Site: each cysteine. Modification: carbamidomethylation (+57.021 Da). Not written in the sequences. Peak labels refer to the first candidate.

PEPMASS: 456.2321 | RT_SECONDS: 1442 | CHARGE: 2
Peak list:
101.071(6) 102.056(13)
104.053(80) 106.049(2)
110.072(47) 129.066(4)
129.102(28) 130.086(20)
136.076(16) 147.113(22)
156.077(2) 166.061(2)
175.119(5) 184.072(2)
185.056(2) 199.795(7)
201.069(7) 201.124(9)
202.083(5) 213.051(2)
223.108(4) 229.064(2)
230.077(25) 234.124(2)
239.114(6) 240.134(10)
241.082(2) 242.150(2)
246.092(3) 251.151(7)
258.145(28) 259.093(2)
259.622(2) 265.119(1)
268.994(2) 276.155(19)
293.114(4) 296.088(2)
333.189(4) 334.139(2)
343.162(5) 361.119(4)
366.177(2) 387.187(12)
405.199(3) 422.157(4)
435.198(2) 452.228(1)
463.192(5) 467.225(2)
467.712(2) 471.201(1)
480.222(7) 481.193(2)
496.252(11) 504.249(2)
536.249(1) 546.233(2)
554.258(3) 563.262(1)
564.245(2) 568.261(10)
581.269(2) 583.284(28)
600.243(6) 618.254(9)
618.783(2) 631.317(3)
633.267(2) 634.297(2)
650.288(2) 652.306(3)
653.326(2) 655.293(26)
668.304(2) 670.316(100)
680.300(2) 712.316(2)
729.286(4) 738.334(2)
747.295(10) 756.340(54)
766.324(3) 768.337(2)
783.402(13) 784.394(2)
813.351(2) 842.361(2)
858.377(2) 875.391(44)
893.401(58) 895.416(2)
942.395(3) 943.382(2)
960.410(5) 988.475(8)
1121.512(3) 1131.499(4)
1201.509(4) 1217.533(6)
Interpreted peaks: y1 +R (175.12) | y3 +GT (333.19) | y4 +Y (496.25) | y5 +S (583.28) | y6 +S (670.32) | y7 +I (783.40) | b2 +GA (129.07) | b3 +I (242.15) | y6-H2O (652.31) | a2 (101.07) | Imm-Y (136.08)
Leading candidate: GAISSYGTR
Chance of being right: 99%
Lower-ranked matches: none
Calculated mass: 910.4508 Da; Error: -1.3 ppm; Explained intensity: 21%; Bonds covered: 6 of 8; From protein: Signal peptide peptidase SppA (sppA, A0A0B7GW95); Protein positions: 326-334; Precursor neutral mass: 910.450 Da; Residues whose order the peaks leave open: G1-A2, G7-T8
Probable second peptide in the scan: MNDIHTSYEEK, 3+, precursor 456.20. Ions: y1 (147.11) | b2 (246.09) | y2 (276.16) | b3 (361.12) | y3 (405.20) | y4 (568.26) | y5 (655.29) | y6 (756.34) | y7 (893.40) | y9 (1121.51)

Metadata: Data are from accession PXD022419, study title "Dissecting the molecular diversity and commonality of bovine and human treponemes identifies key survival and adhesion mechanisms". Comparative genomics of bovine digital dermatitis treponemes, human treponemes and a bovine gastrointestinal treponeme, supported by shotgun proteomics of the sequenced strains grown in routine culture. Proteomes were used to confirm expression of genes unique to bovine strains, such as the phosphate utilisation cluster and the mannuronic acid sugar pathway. Experimental condition: organism: Treponema phagedenis; material: cell pellet. The peptides come from proteins digested with trypsin. Measurements were performed with Q Exactive as the instrument.